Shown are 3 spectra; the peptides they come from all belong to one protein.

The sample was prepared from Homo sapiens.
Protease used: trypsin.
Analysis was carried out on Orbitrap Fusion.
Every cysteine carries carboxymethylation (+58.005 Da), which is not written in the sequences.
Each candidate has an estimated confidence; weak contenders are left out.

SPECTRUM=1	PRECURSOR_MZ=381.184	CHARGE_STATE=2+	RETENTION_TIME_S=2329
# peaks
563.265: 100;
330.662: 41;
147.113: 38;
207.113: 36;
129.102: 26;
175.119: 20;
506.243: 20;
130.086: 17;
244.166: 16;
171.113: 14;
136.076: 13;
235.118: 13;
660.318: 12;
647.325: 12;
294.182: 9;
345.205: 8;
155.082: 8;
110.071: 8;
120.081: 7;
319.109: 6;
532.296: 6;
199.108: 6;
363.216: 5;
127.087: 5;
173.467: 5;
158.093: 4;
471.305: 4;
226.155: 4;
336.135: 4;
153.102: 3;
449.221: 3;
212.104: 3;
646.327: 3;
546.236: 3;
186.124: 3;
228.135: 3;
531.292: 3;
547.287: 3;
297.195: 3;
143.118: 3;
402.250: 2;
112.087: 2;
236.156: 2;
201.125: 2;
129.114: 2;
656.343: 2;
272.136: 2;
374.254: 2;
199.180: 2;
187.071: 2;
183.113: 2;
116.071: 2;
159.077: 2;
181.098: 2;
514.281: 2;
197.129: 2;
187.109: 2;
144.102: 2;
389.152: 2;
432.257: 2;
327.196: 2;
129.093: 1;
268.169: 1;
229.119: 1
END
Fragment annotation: 175.12 (y1), 336.14 (y2), 449.22 (y3), 506.24 (y4), 563.27 (y5), 660.32 (y6), 330.66 (y6++), 199.11 (b2), 158.09 (y1-NH3), 319.11 (y2-NH3), 546.24 (y5-NH3), 181.10 (b2-H2O), 171.11 (a2), 228.14 (a3), 127.09 (int PG-CO), 155.08 (int PG), 212.10 (int PGG), 389.15 (int GGLC), 112.09 (imm R-NH3), 129.11 (imm R)
Peptide: TPGGLCR
Estimated confidence: 99%

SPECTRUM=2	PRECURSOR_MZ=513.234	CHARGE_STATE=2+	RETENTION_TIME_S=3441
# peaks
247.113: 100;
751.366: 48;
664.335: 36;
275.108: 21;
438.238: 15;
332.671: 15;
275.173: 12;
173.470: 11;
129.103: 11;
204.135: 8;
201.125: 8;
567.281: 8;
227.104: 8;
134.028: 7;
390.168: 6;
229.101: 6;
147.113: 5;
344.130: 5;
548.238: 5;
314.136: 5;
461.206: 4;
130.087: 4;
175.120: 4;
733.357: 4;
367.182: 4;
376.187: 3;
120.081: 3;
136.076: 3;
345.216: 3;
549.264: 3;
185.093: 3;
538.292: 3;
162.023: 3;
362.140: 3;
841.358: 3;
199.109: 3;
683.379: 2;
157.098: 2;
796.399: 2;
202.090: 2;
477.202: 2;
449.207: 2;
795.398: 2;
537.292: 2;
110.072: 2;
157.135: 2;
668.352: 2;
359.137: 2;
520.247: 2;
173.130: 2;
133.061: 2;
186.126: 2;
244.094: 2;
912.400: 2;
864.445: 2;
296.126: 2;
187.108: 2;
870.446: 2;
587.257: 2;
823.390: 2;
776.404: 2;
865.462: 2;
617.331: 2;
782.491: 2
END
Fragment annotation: 147.11 (y1), 204.14 (y2), 275.17 (y3), 438.24 (y4), 567.28 (y5), 664.34 (y6), 332.67 (y6++), 751.37 (y7), 376.19 (y7++), 864.45 (y8), 275.11 (b2), 362.14 (b3), 129.10 (y1-H2O), 130.09 (y1-NH3), 186.13 (y2-H2O), 187.11 (y2-NH3), 733.36 (y7-H2O), 367.18 (y7-H2O++), 344.13 (b3-H2O), 134.03 (a1), 247.11 (a2), 157.10 (int SP-CO), 173.13 (int LS-CO), 185.09 (int SP), 199.11 (int PE-CO), 201.13 (int LS), 227.10 (int PE), 296.13 (int SPE-H2O), 314.14 (int SPE), 390.17 (int PEY), 461.21 (int PEYA), 477.20 (int SPEY), 136.08 (imm Y)
Peptide: CLSPEYAGK
Estimated confidence: 99%

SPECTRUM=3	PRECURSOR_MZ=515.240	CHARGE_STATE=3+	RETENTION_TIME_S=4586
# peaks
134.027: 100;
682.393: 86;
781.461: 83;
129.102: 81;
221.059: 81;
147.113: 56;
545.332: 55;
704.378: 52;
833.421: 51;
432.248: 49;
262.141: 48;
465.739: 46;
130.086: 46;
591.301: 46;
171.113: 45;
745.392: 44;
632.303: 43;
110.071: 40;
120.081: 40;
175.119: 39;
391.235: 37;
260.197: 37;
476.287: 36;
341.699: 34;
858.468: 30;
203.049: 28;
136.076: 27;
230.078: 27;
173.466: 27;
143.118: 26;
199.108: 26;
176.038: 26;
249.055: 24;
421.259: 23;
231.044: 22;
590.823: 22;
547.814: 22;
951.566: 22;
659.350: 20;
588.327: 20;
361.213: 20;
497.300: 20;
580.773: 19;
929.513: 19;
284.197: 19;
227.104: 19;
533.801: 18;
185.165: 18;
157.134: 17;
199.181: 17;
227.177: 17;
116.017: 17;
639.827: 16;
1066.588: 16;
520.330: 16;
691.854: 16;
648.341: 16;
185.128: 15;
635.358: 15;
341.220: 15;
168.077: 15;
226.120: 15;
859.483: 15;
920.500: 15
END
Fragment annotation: 147.11 (y1), 262.14 (y2), 361.21 (y3), 432.25 (y4), 545.33 (y5), 682.39 (y6), 341.70 (y6++), 781.46 (y7), 391.24 (y7++), 951.57 (y9), 476.29 (y9++), 1066.59 (y10), 533.80 (y10++), 590.82 (y11++), 648.34 (y12++), 691.85 (y13++), 249.06 (b2), 129.10 (y1-H2O), 130.09 (y1-NH3), 639.83 (y12-NH3++), 231.04 (b2-H2O), 134.03 (a1), 221.06 (a2), 157.13 (int IA-CO), 185.13 (int IA), 230.08 (int DN), 421.26 (int VHIA), 110.07 (imm H)
Peptide: CSDNDGIVHIAVDK
Estimated confidence: 99%
Further peaks fit a co-eluting peptide: VALLEDVNR, 2+, precursor 514.79. Ions: 171.11 (b2), 175.12 (y1), 284.20 (b3), 632.30 (y5), 745.39 (y6), 858.47 (y7), 929.51 (y8)

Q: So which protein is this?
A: Inner nuclear membrane protein Man1 (LEMD3, Q9Y2U8).

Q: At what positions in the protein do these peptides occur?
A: TPGGLCR (103-109), CSDNDGIVHIAVDK (814-827), CLSPEYAGK (838-846).

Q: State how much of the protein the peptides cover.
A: The peptides include 30 of the 911 residues of the protein (3%).